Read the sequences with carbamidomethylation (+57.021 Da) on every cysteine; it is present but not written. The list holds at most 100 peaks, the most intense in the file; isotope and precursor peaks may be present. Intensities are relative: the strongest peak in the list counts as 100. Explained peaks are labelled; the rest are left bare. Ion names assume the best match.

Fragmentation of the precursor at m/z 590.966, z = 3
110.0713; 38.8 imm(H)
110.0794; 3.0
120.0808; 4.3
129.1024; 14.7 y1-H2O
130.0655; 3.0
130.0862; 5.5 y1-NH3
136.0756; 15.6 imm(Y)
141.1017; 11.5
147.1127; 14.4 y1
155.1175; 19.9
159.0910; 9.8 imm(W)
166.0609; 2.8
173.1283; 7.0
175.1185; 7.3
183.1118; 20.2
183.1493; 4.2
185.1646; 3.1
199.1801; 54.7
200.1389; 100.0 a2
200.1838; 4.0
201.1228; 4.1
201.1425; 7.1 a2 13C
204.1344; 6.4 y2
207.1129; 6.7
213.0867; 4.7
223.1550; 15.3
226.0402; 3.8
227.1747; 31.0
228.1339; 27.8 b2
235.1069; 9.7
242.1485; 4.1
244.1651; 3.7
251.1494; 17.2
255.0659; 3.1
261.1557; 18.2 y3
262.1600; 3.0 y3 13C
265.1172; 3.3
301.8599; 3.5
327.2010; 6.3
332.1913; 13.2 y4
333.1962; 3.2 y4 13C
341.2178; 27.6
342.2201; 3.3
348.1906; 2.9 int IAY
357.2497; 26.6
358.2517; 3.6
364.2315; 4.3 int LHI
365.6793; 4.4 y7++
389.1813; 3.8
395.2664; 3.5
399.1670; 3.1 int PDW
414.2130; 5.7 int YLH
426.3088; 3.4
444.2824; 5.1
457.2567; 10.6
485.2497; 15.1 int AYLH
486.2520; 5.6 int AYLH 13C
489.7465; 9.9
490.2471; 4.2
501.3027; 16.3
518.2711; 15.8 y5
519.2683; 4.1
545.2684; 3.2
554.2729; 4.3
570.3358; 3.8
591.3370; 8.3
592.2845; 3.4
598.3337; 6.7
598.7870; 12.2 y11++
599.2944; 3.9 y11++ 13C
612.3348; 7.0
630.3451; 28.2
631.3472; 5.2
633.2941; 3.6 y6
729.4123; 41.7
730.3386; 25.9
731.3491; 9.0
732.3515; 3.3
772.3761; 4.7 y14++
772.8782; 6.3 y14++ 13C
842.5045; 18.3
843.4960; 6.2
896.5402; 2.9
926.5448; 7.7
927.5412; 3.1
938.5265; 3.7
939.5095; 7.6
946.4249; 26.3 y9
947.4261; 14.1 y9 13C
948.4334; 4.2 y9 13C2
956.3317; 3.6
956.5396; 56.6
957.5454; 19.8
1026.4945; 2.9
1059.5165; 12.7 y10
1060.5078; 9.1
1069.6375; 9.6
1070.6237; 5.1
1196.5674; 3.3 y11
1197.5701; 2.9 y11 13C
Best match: NIAYLHISEPDWAGGK
Chance of being right: 99%
Not ruled out: none found
Elemental formula: C81H119N21O24
Intensity explained: 38%
Bond coverage: 11 of 15
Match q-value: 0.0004
Precursor neutral mass: 1769.876 Da
Order not shown by the fragments: N1-I2, A3-L5, S8-E9

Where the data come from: Cleavage enzyme: trypsin. Instrument: Q Exactive, HCD.